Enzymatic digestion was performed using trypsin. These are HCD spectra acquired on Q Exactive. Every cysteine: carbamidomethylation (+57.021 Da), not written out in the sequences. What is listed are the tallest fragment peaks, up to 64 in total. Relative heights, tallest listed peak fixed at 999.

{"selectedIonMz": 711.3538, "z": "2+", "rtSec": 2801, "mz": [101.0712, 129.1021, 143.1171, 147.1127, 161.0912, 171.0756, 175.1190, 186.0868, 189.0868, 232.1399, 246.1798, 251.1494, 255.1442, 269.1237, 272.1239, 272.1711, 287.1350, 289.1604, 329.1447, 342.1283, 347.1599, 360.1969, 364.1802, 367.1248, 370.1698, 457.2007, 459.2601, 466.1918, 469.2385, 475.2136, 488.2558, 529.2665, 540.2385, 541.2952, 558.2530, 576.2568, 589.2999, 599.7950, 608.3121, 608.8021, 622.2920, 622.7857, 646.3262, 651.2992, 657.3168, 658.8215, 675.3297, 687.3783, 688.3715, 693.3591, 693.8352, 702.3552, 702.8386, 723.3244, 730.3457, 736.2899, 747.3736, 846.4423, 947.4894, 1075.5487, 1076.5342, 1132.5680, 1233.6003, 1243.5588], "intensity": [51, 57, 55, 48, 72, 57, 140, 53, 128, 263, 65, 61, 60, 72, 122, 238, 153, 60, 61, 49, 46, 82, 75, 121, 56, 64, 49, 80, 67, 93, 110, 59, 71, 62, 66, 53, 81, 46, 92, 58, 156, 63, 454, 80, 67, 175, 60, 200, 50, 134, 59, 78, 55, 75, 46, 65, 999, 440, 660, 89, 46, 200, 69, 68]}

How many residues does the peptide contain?
14 residues.

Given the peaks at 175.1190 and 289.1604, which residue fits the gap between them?
It works out to 114.0414, which fits asparagine (N) (residue mass 114.0429).

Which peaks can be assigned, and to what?
175.1190  y1 +R
289.1604  y2 +N
360.1969  y3 +A
488.2558  y4 +Q
589.2999  y5 +T
646.3262  y6 +G
747.3736  y7 +T
846.4423  y8 +V
947.4894  y9 +T
1075.5487  y10 +Q
1132.5680  y11 +G
189.0868  b2 +TS
347.1599  b4 +TG
475.2136  b5 +Q
576.2568  b6 +T
675.3297  b7 +V
730.3457  y7-17
529.2665  y10-18^2
608.3121  y12-18^2
608.8021  y12-17^2
171.0756  b2-18
272.1239  b3-18
329.1447  b4-18
457.2007  b5-18
558.2530  b6-18
657.3168  b7-18
161.0912  a2
702.8386  parent-17^2
186.0868  GQ internal
269.1237  TGQ-18 internal
287.1350  TGQ internal
101.0712  imm. Q

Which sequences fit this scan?
TSTGQTVTGTQANR (99%)

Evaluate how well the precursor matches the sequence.
The theoretical m/z is 711.3526, which gives an error of +1.7 ppm.

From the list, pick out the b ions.
b2, b4, b5, b6 and b7.